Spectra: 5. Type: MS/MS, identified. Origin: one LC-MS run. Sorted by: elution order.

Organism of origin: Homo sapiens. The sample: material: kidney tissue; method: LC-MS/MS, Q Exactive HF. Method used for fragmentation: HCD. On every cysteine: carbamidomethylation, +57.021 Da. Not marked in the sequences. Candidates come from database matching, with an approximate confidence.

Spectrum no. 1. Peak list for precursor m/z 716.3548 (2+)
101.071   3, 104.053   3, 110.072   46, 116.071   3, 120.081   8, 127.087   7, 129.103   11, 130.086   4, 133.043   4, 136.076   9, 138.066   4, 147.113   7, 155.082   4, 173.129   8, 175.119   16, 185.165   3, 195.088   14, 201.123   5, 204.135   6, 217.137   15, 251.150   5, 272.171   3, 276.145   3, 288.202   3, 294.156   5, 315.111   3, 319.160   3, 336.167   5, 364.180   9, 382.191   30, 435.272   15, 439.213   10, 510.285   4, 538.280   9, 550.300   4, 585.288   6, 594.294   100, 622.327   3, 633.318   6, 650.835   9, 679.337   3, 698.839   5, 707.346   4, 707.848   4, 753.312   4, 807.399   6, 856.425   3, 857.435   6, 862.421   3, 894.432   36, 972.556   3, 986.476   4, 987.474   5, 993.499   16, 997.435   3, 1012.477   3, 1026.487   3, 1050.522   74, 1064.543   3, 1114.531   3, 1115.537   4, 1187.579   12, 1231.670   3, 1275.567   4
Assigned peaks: 175.119 = y1 +R | 288.202 = y2 +L | 435.272 = y3 +F | 550.300 = y4 +D | 679.337 = y5 +E | 807.399 = y6 +Q | 894.432 = y7 +S | 993.499 = y8 +V | 1050.522 = y9 +G | 1187.579 = y10 +H | 594.294 = y10^2 | 650.835 = y11^2 +L | 382.191 = b3 +MLH | 439.213 = b4 +G | 538.280 = b5 +V | 997.435 = b9 | 585.288 = y10-H2O^2 | 364.180 = b3-H2O | 217.137 = a2 | 510.285 = a5 | 707.346 = p-H2O^2 | 707.848 = p-NH3^2 | 195.088 = internal-HG | 251.150 = internal-LH | 294.156 = internal-HGV | 101.071 = imm(Q) | 104.053 = imm(M) | 110.072 = imm(H) | 120.081 = imm(F)
Possible identities: {"MLHGVSQEDFLR": "99%"}
Calculated monoisotopic mass: 1430.6976 Da | Mass error: -1.8 ppm | Explained intensity: 75%

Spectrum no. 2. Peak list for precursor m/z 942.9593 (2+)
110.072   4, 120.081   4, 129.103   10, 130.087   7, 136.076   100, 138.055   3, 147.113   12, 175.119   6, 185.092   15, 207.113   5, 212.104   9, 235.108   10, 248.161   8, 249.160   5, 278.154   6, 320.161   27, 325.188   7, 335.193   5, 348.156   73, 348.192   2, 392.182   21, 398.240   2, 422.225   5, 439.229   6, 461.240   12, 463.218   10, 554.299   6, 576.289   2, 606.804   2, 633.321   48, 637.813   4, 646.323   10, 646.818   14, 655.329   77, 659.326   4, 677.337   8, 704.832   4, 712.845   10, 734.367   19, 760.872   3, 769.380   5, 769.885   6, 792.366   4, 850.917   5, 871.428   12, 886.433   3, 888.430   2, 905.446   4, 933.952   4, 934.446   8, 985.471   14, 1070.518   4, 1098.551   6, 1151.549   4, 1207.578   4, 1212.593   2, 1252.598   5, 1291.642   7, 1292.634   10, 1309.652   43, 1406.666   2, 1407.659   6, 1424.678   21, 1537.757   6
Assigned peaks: 147.113 = y1 +K | 248.161 = y2 +T | 335.193 = y3 +S | 422.225 = y4 +S | 633.321 = y6 +PN | 734.367 = y7 +T | 871.428 = y8 +H | 985.471 = y9 +N | 1098.551 = y10 +L | 1212.593 = y11 +N | 606.804 = y11^2 | 1309.652 = y12 +P | 655.329 = y12^2 | 1424.678 = y13 +D | 712.845 = y13^2 | 1537.757 = y14 +L | 769.380 = y14^2 | 850.917 = y15^2 +Y | 886.433 = y16^2 +A | 185.092 = b2 +[+42.0106]-AA | 348.156 = b3 +Y | 461.240 = b4 +L | 1151.549 = b10 | 1252.598 = b11 +T | 129.103 = y1-H2O | 130.087 = y1-NH3 | 1291.642 = y12-H2O | 1292.634 = y12-NH3 | 646.323 = y12-H2O^2 | 646.818 = y12-NH3^2 | 1406.666 = y13-H2O | 1407.659 = y13-NH3 | 760.872 = y14-NH3^2 | 320.161 = a3 | 933.952 = p-H2O^2 | 934.446 = p-NH3^2 | 207.113 = internal-AY-CO | 212.104 = internal-PN | 235.108 = internal-AY | 325.188 = internal-PNL | 348.192 = internal-AYL | 392.182 = internal-YLD | 439.229 = internal-PNLN | 463.218 = internal-AYLD | 576.289 = internal-PNLNH | 677.337 = internal-PNLNHT | 110.072 = imm(H) | 136.076 = imm(Y) | 769.885 = y14^2 iso1
Possible identities: {"[+42.0106]-AAYLDPNLNHTPNSSTK": "99%"}
Calculated monoisotopic mass: 1883.9014 Da | Mass error: +1.4 ppm | Explained intensity: 92%

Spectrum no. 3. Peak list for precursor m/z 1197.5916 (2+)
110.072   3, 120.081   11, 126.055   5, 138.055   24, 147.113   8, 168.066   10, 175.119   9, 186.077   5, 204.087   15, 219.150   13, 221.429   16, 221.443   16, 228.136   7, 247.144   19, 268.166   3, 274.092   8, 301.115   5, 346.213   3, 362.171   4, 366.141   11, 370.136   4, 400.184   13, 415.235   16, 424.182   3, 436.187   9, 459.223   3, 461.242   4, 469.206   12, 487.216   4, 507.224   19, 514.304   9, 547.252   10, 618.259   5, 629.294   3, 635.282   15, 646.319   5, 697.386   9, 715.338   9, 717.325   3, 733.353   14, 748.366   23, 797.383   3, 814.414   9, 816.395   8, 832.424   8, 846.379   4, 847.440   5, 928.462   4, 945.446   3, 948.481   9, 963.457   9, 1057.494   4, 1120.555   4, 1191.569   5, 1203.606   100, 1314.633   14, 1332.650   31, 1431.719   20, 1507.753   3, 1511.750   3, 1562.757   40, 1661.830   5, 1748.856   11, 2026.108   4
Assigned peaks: 147.113 = y1 +K | 436.187 = y3 +CE | 507.224 = y4 +A | 635.282 = y5 +Q | 748.366 = y6 +L | 847.440 = y7 +V | 948.481 = y8 +T | 1203.606 = y11 +PGT | 1332.650 = y12 +E | 1431.719 = y13 +V | 1562.757 = y14 +M | 1661.830 = y15 +V | 1748.856 = y16 +S | 247.144 = b2 +VF | 346.213 = b3 +V | 461.242 = b4 +D | 646.319 = b6 +GQ | 733.353 = b7 +S | 832.424 = b8 +V | 963.457 = b9 +M | 1191.569 = b11 +VE | 618.259 = y5-NH3 | 1314.633 = y12-H2O | 629.294 = b6-NH3 | 715.338 = b7-H2O | 814.414 = b8-H2O | 945.446 = b9-H2O | 219.150 = a2 | 301.115 = internal-DGQ | 362.171 = internal-FVD | 400.184 = internal-VDGQ | 120.081 = imm(F)
Possible identities: {"VFVDGQSVMVEPGTTVLQACEK": "99%"}
Calculated monoisotopic mass: 2393.1607 Da | Mass error: +3.3 ppm | Explained intensity: 65%

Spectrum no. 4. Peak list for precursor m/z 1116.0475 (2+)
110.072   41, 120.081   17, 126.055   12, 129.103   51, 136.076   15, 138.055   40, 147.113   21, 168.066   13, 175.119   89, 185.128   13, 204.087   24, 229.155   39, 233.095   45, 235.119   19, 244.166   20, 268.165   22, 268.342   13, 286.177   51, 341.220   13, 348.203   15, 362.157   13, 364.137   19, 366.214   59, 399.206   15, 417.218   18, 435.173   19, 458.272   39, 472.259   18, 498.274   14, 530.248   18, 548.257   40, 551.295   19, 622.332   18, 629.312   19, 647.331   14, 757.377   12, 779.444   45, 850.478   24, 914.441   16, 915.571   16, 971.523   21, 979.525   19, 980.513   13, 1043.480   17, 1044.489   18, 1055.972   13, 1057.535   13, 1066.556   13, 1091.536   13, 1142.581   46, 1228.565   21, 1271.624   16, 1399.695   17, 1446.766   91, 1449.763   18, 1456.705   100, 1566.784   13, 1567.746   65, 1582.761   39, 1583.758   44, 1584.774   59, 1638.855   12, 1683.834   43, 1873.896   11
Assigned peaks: 229.155 = y2 +PL | 366.214 = y3 +H | 779.444 = y8 | 850.478 = y9 +A | 979.525 = y10 +E | 1142.581 = y11 +Y | 1271.624 = y12 +E | 1399.695 = y13 +Q | 1456.705 = y14 +G | 1584.774 = y15 +Q | 1683.834 = y16 +V | 185.128 = b2 +LA | 286.177 = b3 +T | 417.218 = b4 +M | 548.257 = b5 +M | 647.331 = b6 +V | 348.203 = y3-H2O | 1567.746 = y15-NH3 | 268.165 = b3-H2O | 399.206 = b4-H2O | 530.248 = b5-H2O | 629.312 = b6-H2O | 757.377 = b7-H2O | 233.095 = internal-TM | 235.119 = internal-HP | 362.157 = internal-MMV | 364.137 = internal-TMM | 435.173 = internal-ATMM | 110.072 = imm(H) | 136.076 = imm(Y)
Possible identities: {"LATMMVQGQEYEAGGSVIHPL": "99%"}
Calculated monoisotopic mass: 2230.0762 Da | Mass error: +1.9 ppm | Explained intensity: 53%

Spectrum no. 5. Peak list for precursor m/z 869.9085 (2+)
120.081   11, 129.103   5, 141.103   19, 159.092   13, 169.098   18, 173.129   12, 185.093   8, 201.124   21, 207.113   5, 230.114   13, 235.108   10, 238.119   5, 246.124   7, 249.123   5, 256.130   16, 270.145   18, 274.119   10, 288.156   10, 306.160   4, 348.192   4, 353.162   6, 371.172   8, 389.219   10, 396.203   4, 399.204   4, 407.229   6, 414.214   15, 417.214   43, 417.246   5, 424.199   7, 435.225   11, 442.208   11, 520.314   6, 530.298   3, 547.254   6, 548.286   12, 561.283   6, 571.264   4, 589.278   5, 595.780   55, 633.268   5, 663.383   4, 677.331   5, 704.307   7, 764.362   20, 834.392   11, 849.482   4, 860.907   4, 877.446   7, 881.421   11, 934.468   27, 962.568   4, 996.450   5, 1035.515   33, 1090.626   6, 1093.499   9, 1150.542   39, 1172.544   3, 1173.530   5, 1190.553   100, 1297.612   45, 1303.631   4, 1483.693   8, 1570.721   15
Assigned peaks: 417.246 = y3 +RLE | 548.286 = y4 +M | 677.331 = y5 +E | 764.362 = y6 +S | 877.446 = y7 +L | 934.468 = y8 +G | 1035.515 = y9 +T | 1150.542 = y10 +D | 1297.612 = y11 +F | 1483.693 = y12 +W | 1570.721 = y13 +S | 834.392 = y14^2 +P | 169.098 = b2 +AP | 256.130 = b3 +S | 442.208 = b4 +W | 589.278 = b5 +F | 704.307 = b6 +D | 238.119 = b3-H2O | 424.199 = b4-H2O | 571.264 = b5-H2O | 1173.530 = b11-H2O | 141.103 = a2 | 414.214 = a4 | 561.283 = a5 | 860.907 = p-H2O^2 | 185.093 = internal-PS | 246.124 = internal-SW-CO | 274.119 = internal-SW | 353.162 = internal-PSW-H2O | 371.172 = internal-PSW | 633.268 = internal-PSWFD | 120.081 = imm(F) | 159.092 = imm(W)
Possible identities: {"APSWFDTGLSEMRLE": "99%"}
Calculated monoisotopic mass: 1737.8032 Da | Mass error: -0.4 ppm | Explained intensity: 51%
Further peaks fit a co-eluting peptide: SISFIPPDGEFELMR [z=2] - 201.124 = b2 | 288.156 = b3 | 306.160 = y2 | 435.225 = b4 | 881.421 = y7 | 996.450 = y8 | 1093.499 = y9 | 1190.553 = y10 | 1303.631 = y11